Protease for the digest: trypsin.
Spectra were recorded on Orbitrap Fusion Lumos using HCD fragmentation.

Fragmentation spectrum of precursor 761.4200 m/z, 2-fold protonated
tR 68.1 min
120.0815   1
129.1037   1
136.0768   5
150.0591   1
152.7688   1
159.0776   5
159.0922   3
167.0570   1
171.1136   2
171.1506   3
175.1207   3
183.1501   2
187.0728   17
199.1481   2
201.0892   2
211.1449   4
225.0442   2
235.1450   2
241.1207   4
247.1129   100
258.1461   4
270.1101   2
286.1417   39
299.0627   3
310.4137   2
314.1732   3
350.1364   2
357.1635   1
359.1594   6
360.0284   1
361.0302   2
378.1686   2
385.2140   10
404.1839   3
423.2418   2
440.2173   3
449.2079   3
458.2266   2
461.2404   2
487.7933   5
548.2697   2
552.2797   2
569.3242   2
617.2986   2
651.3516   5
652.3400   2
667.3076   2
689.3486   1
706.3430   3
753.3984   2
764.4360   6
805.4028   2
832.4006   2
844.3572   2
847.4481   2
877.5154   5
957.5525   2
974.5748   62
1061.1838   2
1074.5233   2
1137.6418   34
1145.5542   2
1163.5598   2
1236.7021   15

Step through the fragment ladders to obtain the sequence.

At charge 2+, a precursor m/z of 761.4200 gives a neutral mass of 1520.825 Da.

Take water plus a proton (19.018) as the start and read the y series from the C-terminus:
y1 175.1207: +156.1029 = R
y3 423.2418: +248.1211 = possibly F + T
y4 552.2797: +129.0379 = E
y5 651.3516: +99.0719 = V
y6 764.4360: +113.0844 = L/I
y7 877.5154: +113.0794 = L/I
y8 974.5748: +97.0594 = P
y9 1137.6418: +163.0670 = Y
y10 1236.7021: +99.0603 = V
Step from the final y ion to the whole peptide (MH+): 285.13 = possibly E + R, or V + W

Starting from a proton (1.007), the b series reads from the N-terminus:
b ion 187.0728: +186.0655 = possibly W, or A + D, or E + G
b ion 286.1417: +99.0689 = V
b ion 385.2140: +99.0723 = V
b ion 548.2697: +163.0557 = Y

Putting the steps together: (186.0655 Da)VVYPLLVE(248.1211 Da)R. This is not a full sequence. L = Leu or Ile.

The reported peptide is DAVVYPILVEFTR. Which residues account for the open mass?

DA weighs 186.064, for the gap of 186.0655.
FT weighs 248.116, for the gap of 248.1211.
Peptide mass: 1520.824 Da (calculated).

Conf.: very strong, 99%
Fragment assignments: 175.1207 -> y1, 423.2418 -> y3, 552.2797 -> y4, 651.3516 -> y5, 764.4360 -> y6, 877.5154 -> y7, 974.5748 -> y8, 487.7933 -> y8²⁺, 1137.6418 -> y9, 569.3242 -> y9²⁺, 1236.7021 -> y10, 187.0728 -> b2, 286.1417 -> b3, 385.2140 -> b4, 548.2697 -> b5, 957.5525 -> y8-NH3, 159.0776 -> a2, 258.1461 -> a3, 171.1136 -> internal AV, 183.1501 -> internal PI-CO, 211.1449 -> internal PI, 378.1686 -> internal EFT, 120.0815 -> immonium F, 136.0768 -> immonium Y